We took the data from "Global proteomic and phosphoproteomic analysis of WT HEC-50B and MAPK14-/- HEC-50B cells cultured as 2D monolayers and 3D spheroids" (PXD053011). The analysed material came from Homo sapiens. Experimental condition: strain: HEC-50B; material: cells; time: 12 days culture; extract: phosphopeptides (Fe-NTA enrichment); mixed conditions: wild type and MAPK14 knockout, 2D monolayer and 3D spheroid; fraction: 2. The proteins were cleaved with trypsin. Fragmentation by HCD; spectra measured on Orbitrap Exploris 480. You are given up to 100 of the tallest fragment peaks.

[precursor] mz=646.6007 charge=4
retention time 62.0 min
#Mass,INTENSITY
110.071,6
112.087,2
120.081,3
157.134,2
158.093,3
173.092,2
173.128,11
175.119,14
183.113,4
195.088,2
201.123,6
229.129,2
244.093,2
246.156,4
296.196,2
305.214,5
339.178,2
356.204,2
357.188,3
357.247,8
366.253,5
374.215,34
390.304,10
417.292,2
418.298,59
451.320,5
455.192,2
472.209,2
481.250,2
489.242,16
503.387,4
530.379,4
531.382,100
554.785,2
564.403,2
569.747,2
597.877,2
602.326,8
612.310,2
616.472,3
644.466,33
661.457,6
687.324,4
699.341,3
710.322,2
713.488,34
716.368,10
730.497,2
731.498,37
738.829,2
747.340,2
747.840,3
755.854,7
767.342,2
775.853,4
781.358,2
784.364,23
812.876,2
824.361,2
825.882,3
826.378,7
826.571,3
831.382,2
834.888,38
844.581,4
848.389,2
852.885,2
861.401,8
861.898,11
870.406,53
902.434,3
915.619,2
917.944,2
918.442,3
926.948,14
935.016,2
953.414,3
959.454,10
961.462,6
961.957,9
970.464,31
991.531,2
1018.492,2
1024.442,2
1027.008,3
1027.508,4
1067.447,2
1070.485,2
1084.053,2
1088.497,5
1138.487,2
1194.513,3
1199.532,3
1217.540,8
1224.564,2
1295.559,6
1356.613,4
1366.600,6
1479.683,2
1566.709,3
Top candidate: (tmtpro)-ILISLATGHREEGGENLDQAR (99%)
Mods: a TMTpro tag on the N-terminus | Formula: C103[13C]7H184N32[15N]2O37 | Error: -0.0 ppm | Intensity explained: 87% | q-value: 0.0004 | Source protein: Annexin A6 (ANXA6, P08133) | Protein positions: 500-520 | Measured neutral mass: 2582.374 Da
Peak annotations:
531.382 b2
418.298 b1
870.406 y16(2+)
834.888 y15(2+)
731.498 b4
374.215 y3
713.488 b4-H2O
644.466 b3
970.464 y18(2+)
784.364 y14(2+)
489.242 y4
926.948 y17(2+)
175.119 y1
861.898 y16-NH3(2+)
173.128 int. IS-CO
716.368 y6
959.454 y9
390.304 a1
961.957 y18-NH3(2+)
861.401 y16-H2O(2+)
602.326 y5
1217.540 y11
755.854 y13(2+)
826.378 y15-NH3(2+)
201.123 int. IS
110.071 Imm-H
961.462 y18-H2O(2+)
1088.497 y10
305.214 cleaved tag
1027.508 y19(2+) M+1
775.853 y14-NH3(2+)
183.113 int. IS-H2O
687.324 y12(2+)
503.387 a2
844.581 b5
246.156 y2
1356.613 y12-NH3
357.188 y3-NH3
826.571 b5-H2O
825.882 y15-H2O(2+)
747.840 y13-NH3(2+) M+1
918.442 y17-NH3(2+)
616.472 a3
1027.008 y19(2+)
699.341 y6-NH3
158.093 y1-NH3
902.434 y8
1199.532 y11-H2O
747.340 y13-NH3(2+)
917.944 y17-H2O(2+)
244.093 int. EN
356.204 y3-H2O
991.531 b16(2+)
1070.485 y10-H2O
915.619 b6
112.087 Imm-R-NH3
229.129 y2-NH3
173.092 int. AT
195.088 int. GH
1018.492 y19-NH3(2+)